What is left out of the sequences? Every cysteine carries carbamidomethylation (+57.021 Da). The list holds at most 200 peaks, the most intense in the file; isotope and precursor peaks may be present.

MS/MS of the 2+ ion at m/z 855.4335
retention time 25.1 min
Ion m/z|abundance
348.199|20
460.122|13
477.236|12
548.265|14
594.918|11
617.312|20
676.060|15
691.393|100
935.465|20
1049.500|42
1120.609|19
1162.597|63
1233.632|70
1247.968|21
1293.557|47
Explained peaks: 691.393 [y5] | 1233.632 [y10] | 1162.597 [y9] | 1049.500 [y8] | 617.312 [y10²⁺] | 935.465 [y7] | 348.199 [b3] | 548.265 [b5] | 477.236 [b4]
Best candidate: AYIEALNEDPKQYR (90%)
PTMs: none | Chemical formula: C76H116N20O25 | Calculated mass: 1708.8420 Da | Error: +6.1 ppm | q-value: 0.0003 | Observed mass: 1708.852 Da

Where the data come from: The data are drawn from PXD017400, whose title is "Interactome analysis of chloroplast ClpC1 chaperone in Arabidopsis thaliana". This one is from Arabidopsis thaliana. Cleaved with trypsin. The mass spectrometer was Q Exactive.